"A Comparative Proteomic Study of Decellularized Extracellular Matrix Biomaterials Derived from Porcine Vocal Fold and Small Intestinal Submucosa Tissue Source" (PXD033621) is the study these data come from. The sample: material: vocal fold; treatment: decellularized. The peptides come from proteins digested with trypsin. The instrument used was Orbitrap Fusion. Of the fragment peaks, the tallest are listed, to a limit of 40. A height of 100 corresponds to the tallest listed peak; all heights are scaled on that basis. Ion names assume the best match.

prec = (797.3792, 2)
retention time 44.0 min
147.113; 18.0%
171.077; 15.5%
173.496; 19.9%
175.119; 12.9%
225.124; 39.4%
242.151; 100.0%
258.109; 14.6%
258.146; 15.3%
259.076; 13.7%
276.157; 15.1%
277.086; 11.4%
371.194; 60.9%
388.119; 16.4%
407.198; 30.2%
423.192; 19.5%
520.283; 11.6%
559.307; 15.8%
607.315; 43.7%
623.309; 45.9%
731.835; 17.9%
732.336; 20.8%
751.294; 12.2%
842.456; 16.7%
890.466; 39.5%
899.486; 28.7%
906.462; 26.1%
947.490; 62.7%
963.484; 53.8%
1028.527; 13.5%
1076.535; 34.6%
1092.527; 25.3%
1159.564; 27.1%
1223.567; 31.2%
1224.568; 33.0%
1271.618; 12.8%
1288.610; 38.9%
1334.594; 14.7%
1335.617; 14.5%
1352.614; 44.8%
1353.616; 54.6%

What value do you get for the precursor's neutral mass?
Multiplying (m/z − 1.00728) by 2 gives a neutral mass of 1592.744 Da.

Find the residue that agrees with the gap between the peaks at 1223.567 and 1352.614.
Spacing 129.047 -> glutamate (E), residue mass 129.043.

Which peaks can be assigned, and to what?
* 147.11 = y1
* 276.16 = y2
* 407.20 = y3
* 520.28 = y4
* 607.32 = y5
* 890.47 = y8
* 947.49 = y9
* 1076.54 = y10
* 1223.57 = y11
* 1352.61 = y12
* 242.15 = b2
* 371.19 = b3
* 258.15 = y2-H2O
* 1159.56 = y11-CH4SO
* 1288.61 = y12-CH4SO
* 1334.59 = y12-H2O
* 731.84 = y13-H2O++
* 225.12 = b2-NH3
* 258.11 = internal-QE
* 259.08 = internal-EM(ox)-H2O
* 277.09 = internal-EM(ox)
* 732.34 = y13-H2O++ isotope
* 1224.57 = y11 isotope
* 1353.62 = y12 isotope

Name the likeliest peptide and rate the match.
- LQEM(ox)EGPSVSIMEK, 95%

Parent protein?
Collagen alpha-1(XIV) chain (A0A480LFD9), residues 1010 to 1023 (other genes whose proteins hold it: 29).

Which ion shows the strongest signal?
m/z 242.151 corresponds to b2, i.e. the first 2 residues (LQ), charge 1+.

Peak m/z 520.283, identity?
The m/z 520.283 peak is y4, meaning the last 4 residues (IMEK), charge 1+.